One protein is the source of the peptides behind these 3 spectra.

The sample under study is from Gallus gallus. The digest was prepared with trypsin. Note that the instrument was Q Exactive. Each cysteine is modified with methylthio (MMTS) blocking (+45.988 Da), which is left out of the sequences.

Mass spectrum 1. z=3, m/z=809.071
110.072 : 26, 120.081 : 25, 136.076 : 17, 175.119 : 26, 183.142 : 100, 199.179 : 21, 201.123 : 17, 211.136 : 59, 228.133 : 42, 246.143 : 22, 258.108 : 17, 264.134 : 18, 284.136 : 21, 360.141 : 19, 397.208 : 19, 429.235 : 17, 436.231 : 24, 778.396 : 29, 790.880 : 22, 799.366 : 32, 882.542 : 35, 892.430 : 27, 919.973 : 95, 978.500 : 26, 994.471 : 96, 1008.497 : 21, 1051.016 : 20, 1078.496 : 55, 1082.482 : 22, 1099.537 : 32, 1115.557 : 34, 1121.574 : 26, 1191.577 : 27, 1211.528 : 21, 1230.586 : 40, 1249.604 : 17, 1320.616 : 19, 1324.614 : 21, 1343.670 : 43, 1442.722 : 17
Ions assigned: 994.471 is y17 2+; 919.973 is y16 2+; 1343.670 is y11; 228.133 is b2; 1230.586 is y10; 1115.557 is y9; 1099.537 is y19 2+; 978.500 is y8; 110.072 is imm(H); 175.119 is y1; 120.081 is imm(F); 436.231 is y3; 1051.016 is y18 2+; 397.208 is int. PADL; 360.141 is int. PIC; 201.123 is int. SI; 1442.722 is y12
Potential peptides:
1. INPICPADLVIDHSIQVDFNR - 99%

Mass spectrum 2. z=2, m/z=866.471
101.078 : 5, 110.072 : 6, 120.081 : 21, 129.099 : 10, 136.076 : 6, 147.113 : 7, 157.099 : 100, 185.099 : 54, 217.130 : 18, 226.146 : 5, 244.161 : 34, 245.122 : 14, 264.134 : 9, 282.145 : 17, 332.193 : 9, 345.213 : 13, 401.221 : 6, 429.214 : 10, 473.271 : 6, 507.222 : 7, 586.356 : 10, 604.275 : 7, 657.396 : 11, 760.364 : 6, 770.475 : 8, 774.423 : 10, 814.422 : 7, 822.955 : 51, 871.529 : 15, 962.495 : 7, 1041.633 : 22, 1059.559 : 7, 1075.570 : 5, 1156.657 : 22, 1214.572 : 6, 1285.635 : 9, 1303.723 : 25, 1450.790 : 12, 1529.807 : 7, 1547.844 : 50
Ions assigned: 157.099 is a2; 822.955 is y15 2+; 1547.844 is y14; 1303.723 is y12; 1041.633 is y10; 1156.657 is y11; 120.081 is imm(F); 282.145 is b3; 871.529 is y8; 345.213 is y3; 1450.790 is y13; 657.396 is y6; 774.423 is y14 2+; 429.214 is b4; 586.356 is y5; 264.134 is b3-H2O; 770.475 is y7; 604.275 is int. PPFFD; 147.113 is y1; 507.222 is int. PFFD; 473.271 is y4; 401.221 is a4
Potential peptides:
1. SPPFFDGLTLALQTPK - 99%

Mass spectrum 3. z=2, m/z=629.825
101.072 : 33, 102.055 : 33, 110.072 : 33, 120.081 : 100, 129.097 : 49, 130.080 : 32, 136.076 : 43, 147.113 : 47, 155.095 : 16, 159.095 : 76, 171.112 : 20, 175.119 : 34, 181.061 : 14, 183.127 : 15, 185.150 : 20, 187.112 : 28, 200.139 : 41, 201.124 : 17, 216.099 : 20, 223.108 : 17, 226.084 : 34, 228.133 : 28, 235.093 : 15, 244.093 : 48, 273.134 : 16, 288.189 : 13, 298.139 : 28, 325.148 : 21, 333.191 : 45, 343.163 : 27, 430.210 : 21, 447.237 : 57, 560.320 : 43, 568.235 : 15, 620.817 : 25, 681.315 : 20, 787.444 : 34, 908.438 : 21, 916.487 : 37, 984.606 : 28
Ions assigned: 447.237 is y3; 244.093 is b2; 147.113 is y1; 333.191 is y2; 560.320 is y4; 200.139 is int. NI-CO; 916.487 is y7; 226.084 is b2-H2O; 787.444 is y6; 101.072 is a1; 102.055 is imm(E); 228.133 is int. NI; 343.163 is b3; 620.817 is precursor-H2O 2+; 430.210 is y3-NH3; 908.438 is b8-H2O; 325.148 is b3-H2O; 216.099 is a2; 681.315 is b6-H2O; 568.235 is b5-H2O
Potential peptides:
1. QDVENILNWK - 99%

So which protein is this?
Cytoplasmic aconitate hydratase (ACO1, Q90875).

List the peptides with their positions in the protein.
QDVENILNWK (58-67), INPICPADLVIDHSIQVDFNR (114-134), SPPFFDGLTLALQTPK (645-660).

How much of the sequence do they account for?
47 of 889 residues covered (5%).